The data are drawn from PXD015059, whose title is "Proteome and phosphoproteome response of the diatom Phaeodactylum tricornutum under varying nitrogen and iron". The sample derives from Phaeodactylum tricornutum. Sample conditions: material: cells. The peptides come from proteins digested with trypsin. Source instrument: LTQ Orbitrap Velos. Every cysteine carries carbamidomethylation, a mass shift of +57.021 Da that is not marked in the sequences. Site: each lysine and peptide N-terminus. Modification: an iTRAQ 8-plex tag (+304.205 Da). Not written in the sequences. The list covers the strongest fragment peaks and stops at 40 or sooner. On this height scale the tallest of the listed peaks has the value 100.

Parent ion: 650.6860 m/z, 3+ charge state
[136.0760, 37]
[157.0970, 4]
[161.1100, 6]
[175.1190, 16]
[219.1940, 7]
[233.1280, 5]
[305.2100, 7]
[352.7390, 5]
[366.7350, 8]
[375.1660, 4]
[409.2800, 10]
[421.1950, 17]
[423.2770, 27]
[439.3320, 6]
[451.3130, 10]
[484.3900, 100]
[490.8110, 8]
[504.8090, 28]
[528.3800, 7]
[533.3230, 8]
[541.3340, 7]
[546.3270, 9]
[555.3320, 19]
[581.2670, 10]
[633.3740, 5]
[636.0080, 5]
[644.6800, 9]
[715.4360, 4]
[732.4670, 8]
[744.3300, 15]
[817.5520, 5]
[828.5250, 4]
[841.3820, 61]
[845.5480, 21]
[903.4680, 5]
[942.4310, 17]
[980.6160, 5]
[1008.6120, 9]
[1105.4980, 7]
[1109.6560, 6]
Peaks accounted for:
* 175.1190 = y_1 +R
* 581.2670 = y_4 +NYE
* 744.3300 = y_5 +Y
* 841.3820 = y_6 +P
* 421.1950 = y_6++
* 942.4310 = y_7 +T
* 1105.4980 = y_8 +Y
* 732.4670 = b_4
* 366.7350 = b_4++
* 845.5480 = b_5 +L
* 423.2770 = b_5++
* 1008.6120 = b_6 +Y
* 504.8090 = b_6++
* 1109.6560 = b_7 +T
* 555.3320 = b_7++
* 715.4360 = b_4-NH3
* 828.5250 = b_5-NH3
* 546.3270 = b_7-H2O++
* 817.5520 = a_5
* 980.6160 = a_6
* 644.6800 = precursor-H2O+++
* 375.1660 = internal PYN
* 136.0760 = imm Y
* 305.2100 = whole tag
Interpretation: RISALYTPYNYER, probability 0.99
Formula: C82[13C]7H136N23[15N]O25
Theoretical neutral mass: 1949.0314 Da
Intensity explained: 64%
Bonds covered: 7 of 12
From protein: Agmatinase (PTTT1_LOCUS35027, A0A8J9X984)
Organism: Phaeodactylum tricornutum
Stretches of unproven order: R1-A4, N10-E12